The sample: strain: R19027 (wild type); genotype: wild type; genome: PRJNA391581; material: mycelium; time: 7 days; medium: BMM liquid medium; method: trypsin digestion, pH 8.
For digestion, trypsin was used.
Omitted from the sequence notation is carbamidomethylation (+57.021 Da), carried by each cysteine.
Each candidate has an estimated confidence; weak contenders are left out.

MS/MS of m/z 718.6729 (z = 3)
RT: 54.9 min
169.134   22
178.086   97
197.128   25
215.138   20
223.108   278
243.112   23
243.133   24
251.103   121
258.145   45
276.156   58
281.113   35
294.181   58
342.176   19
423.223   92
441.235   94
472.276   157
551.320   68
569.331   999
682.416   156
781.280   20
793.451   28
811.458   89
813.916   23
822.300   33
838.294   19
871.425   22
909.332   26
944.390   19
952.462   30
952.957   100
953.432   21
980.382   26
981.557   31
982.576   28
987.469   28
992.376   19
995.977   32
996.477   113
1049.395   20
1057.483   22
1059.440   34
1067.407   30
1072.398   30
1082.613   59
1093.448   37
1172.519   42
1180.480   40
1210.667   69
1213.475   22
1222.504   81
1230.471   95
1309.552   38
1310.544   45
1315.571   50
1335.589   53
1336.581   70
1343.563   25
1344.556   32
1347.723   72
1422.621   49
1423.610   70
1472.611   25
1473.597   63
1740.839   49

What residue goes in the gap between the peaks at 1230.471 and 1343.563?
The interval measures 113.092 and matches leucine or isoleucine (L/I), residue mass 113.084.

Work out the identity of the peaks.
y2 +EK: 276.156
y4 +PV: 472.276
y5 +P: 569.331
y6 +L: 682.416
y7 +E: 811.458
y9 +GL: 981.557
y10 +T: 1082.613
y12 +GA: 1210.667
y13 +H: 1347.723
y16 +DYD: 1740.839
y17(2+) +Y: 952.462
y18(2+) +S: 995.977
b2 +YS: 251.103
b9: 1072.398
b11 +TG: 1230.471
b12 +L: 1343.563
b13 +E: 1472.611
y2-18: 258.145
y5-18: 551.320
y7-18: 793.451
y18-17(2+): 987.469
a2: 223.108
internal-PV-28: 169.134
internal-PV: 197.128
internal-LE-28: 215.138
internal-LE: 243.133
internal-PPV: 294.181
internal-PPVE: 423.223
b12+i: 1344.556

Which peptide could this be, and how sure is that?
YSYDYDHGATGLELPPVEK (99%)

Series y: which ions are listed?
y2, y4, y5, y6, y7, y9, y10, y12, y13, y16, y17 and y18.

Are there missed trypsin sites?
No missed sites.

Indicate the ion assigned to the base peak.
mz=569.331; ion=y5; description=the last 5 residues (PPVEK), charge 1+

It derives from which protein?
aspartate--tRNA ligase (SMACR_03897, A0A8S8ZSB5), residues 585 to 603.